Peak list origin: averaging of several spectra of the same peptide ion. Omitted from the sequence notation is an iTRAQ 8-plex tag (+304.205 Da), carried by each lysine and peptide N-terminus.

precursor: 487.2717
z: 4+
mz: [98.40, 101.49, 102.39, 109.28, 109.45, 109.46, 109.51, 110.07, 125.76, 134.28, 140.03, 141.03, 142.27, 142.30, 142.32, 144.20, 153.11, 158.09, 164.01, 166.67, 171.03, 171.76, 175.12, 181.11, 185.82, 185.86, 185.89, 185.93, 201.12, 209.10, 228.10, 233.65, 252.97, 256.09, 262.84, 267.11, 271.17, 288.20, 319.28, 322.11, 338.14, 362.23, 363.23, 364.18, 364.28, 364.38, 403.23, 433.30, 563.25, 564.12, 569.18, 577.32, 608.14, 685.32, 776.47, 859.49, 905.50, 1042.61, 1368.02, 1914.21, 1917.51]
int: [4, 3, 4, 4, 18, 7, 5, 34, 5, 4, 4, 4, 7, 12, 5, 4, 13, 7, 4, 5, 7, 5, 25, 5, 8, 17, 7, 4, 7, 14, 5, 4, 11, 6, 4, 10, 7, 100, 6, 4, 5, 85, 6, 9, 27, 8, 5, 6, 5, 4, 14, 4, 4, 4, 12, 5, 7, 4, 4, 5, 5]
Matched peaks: 175.12 y1 +R, 288.20 y2 +L, 403.23 y3 +D, 776.47 y6 +FII, 905.50 y7 +E, 1042.61 y8 +H, 362.23 b1 +G, 158.09 y1-NH3, 271.17 y2-NH3, 577.32 b9-NH3++, 433.30 a2, 181.11 internal AH-CO, 201.12 internal TV, 209.10 internal AH, 267.11 internal HE, 338.14 internal AHE, 110.07 imm. H, 363.23 b1 isotope
Candidate: GVN(+0.98)GTVAHEFIIDLR (almost certain, 99%)
Elemental formula: C80[13C]7H140N23[15N]O26
Calculated mass: 1945.0576 Da
Share of listed intensity explained: 54%

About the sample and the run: The sample under study is from Arabidopsis thaliana. The peptide ions were fragmented by HCD.